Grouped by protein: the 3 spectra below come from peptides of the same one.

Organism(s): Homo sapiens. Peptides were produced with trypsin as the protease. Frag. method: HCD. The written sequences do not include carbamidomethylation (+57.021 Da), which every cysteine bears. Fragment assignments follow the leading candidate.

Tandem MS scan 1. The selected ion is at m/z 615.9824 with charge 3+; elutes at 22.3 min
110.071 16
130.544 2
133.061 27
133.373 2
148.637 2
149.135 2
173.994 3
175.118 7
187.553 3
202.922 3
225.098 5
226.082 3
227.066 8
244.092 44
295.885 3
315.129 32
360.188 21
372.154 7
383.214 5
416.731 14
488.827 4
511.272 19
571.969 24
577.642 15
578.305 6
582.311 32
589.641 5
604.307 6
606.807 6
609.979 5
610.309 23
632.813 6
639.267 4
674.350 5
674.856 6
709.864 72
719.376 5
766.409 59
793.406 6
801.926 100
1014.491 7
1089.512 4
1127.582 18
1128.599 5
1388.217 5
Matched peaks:
175.118: y1
383.214: y3
511.272: y4
582.311: y5
719.376: y6
360.188: y6^2
416.731: y7^2
674.350: y11^2
709.864: y12^2
766.409: y13^2
801.926: y14^2
577.642: y15^3
244.092: b2
315.129: b3
1014.491: b9
1127.582: b10
632.813: b11^2
793.406: y14-NH3^2
226.082: b2-H2O
227.066: b2-NH3
609.979: prec-H2O^3
610.309: prec-NH3^3
110.071: immonium H
674.856: y11^2 iso1
Potential peptides:
1. DQAIATREELHAQHAR - 99%

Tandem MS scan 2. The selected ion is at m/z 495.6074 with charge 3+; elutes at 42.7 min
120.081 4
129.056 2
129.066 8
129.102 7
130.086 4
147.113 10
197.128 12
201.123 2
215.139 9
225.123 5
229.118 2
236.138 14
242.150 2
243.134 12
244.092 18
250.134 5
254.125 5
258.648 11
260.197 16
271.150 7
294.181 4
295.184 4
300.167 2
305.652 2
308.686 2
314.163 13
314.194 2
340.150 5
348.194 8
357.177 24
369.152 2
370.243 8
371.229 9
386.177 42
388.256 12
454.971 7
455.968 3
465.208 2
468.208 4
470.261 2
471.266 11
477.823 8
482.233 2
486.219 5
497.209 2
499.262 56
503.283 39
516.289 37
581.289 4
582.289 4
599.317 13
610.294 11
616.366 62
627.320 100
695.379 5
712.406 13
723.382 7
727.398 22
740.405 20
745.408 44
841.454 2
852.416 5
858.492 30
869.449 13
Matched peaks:
147.113: y1
260.197: y2
388.256: y3
503.283: y4
616.366: y5
308.686: y5^2
745.408: y6
858.492: y7
271.150: b2
386.177: b3
499.262: b4
250.134: b4^2
627.320: b5
314.163: b5^2
740.405: b6
869.449: b7
129.102: y1-H2O
130.086: y1-NH3
370.243: y3-H2O
371.229: y3-NH3
727.398: y6-H2O
599.317: y10-NH3^2
254.125: b2-NH3
369.152: b3-NH3
482.233: b4-NH3
610.294: b5-NH3
305.652: b5-NH3^2
723.382: b6-NH3
852.416: b7-NH3
471.266: a4
712.406: a6
841.454: a7
201.123: internal-DL-CO
215.139: internal-LE-CO
225.123: internal-LE-H2O
229.118: internal-DL
242.150: internal-LQ
243.134: internal-LE
244.092: internal-DQ
357.177: internal-DLQ
470.261: internal-DLQL
486.219: internal-EIDQ
Potential peptides:
1. NRDLQLEIDQLK - 99%

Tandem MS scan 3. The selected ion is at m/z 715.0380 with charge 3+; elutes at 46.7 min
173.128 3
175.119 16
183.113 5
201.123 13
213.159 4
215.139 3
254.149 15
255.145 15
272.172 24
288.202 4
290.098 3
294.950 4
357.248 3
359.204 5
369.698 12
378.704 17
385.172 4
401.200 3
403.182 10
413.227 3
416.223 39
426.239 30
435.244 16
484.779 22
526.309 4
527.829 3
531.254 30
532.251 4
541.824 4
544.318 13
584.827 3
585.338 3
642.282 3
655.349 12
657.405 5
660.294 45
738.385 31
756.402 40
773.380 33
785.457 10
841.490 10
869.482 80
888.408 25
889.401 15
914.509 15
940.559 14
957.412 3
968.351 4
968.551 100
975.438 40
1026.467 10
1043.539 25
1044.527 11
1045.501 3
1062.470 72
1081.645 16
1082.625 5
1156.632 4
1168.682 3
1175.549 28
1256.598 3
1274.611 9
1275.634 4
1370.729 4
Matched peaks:
175.119: y1
272.172: y2
359.204: y3
416.223: y4
531.254: y5
660.294: y6
773.380: y7
888.408: y8
975.438: y9
1062.470: y10
1175.549: y11
1274.611: y12
413.227: b3
526.309: b4
655.349: b5
756.402: b6
378.704: b6^2
869.482: b7
435.244: b7^2
968.551: b8
484.779: b8^2
1081.645: b9
1168.682: b10
1370.729: b12
255.145: y2-NH3
642.282: y6-H2O
1256.598: y12-H2O
738.385: b6-H2O
369.698: b6-H2O^2
426.239: b7-H2O^2
841.490: a7
940.559: a8
173.128: internal-LS-CO
183.113: internal-LS-H2O
201.123: internal-LS
213.159: internal-LV
215.139: internal-TL
290.098: internal-SSD
403.182: internal-LSSD
Potential peptides:
1. RQQLETLVLSSDLEDGSPR - 99%

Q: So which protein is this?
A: Caspase recruitment domain-containing protein 9 (CARD9, Q9H257).

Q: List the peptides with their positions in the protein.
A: NRDLQLEIDQLK (203-214), DQAIATREELHAQHAR (358-373), RQQLETLVLSSDLEDGSPR (415-433).

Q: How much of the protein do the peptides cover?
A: That is 47 of 536 residues, so 9%.